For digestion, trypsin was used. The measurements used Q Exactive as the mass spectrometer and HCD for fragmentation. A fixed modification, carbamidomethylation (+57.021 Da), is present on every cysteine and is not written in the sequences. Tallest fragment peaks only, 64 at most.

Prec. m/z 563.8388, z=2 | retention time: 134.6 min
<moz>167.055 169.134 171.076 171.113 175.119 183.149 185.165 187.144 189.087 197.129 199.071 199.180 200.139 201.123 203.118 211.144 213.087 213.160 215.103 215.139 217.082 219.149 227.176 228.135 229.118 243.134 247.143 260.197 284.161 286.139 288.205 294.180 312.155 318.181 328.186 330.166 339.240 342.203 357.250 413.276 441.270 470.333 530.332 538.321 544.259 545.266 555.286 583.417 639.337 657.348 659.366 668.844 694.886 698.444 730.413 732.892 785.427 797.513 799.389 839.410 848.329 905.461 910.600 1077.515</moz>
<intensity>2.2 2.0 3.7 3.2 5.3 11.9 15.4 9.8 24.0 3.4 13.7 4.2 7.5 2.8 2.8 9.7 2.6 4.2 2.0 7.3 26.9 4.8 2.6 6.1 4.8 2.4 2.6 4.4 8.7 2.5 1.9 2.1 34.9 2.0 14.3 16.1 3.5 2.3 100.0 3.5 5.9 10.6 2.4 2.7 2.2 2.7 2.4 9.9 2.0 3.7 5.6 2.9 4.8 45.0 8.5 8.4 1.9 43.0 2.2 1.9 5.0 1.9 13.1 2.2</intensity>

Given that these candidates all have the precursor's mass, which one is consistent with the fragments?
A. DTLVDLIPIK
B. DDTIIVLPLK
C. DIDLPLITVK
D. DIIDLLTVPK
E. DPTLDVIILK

Result: A, DTLVDLIPIK. The number of matched b and y ions is 11 for A, 4 for B, 1 for C, 2 for D and 2 for E.

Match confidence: 0.99
Peak assignments:
260.197	y2
357.250	y3
470.333	y4
583.417	y5
698.444	y6
797.513	y7
910.600	y8
217.082	b2
330.166	b3
544.259	b5
657.348	b6
339.240	y3-H2O
199.071	b2-H2O
312.155	b3-H2O
639.337	b6-H2O
189.087	a2
183.149	int(IP-CO)
185.165	int(LV-CO)
187.144	int(TL-CO)
197.129	int(TL-H2O)
199.180	int(LI-CO)
201.123	int(DL-CO)
211.144	int(IP)
213.160	int(LV)
215.103	int(VD)
215.139	int(TL)
227.176	int(LI)
229.118	int(DL)
328.186	int(LVD)
342.203	int(DLI)
441.270	int(LVDL)